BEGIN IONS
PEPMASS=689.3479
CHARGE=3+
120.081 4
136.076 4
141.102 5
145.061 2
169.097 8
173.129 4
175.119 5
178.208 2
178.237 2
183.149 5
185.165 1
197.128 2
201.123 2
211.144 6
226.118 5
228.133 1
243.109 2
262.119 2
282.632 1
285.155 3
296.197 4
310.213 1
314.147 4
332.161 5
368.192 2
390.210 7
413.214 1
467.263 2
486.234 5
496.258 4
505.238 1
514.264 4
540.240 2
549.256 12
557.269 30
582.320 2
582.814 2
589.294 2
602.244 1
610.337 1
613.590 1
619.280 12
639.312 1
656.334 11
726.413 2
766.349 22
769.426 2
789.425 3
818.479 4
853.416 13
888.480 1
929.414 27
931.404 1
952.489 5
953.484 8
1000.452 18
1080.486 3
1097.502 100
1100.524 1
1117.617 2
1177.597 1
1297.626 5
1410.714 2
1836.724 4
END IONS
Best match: [Carbamyl]-TVQNAVITVPAYFNDSQR
Match confidence: 85%
Next best: something else (confidence 15%)
Mods: carbamylation on the N-terminus
Elemental formula: C90H140N26O30
Matched intensity: 80%
Bonds covered: 13 of 17
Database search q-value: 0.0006
Order not shown by the fragments: V2-N4, T8-V9, S16-Q17
Marked peaks: 120.081 is immonium F | 136.076 is immonium Y | 141.102 is PA-CO internal | 145.061 is b1 | 169.097 is PA internal | 173.129 is TV-CO internal | 175.119 is y1 | 197.128 is VP internal | 201.123 is TV internal | 226.118 is b2-H2O | 228.133 is VQ internal | 243.109 is QN internal | 262.119 is FN internal | 285.155 is NAV internal | 314.147 is QNA internal | 332.161 is PAY internal | 390.210 is y3 | 413.214 is VQNA internal | 486.234 is b4 | 505.238 is y4 | 540.240 is b5-NH3 | 549.256 is y9++ | 557.269 is b5 | 619.280 is y5 | 639.312 is b6-NH3 | 656.334 is b6 | 766.349 is y6 | 769.426 is b7 | 929.414 is y7 | 952.489 is y17-H2O++ | 1000.452 is y8 | 1080.486 is y9-NH3 | 1097.502 is y9 | 1297.626 is y11 | 1410.714 is y12

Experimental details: The study covers Spodoptera frugiperda and Trichoplusia ni. Recorded for this sample: strain: High Five; material: cells; extract: tryptic peptides, high pH reversed-phase prefractionated; method: MaxQuant Andromeda peak list, HCD FTMS. The protein sample was treated with trypsin for digestion. Peaks come from MaxQuant's processed lists, in which most multiply charged fragments are given as 1+.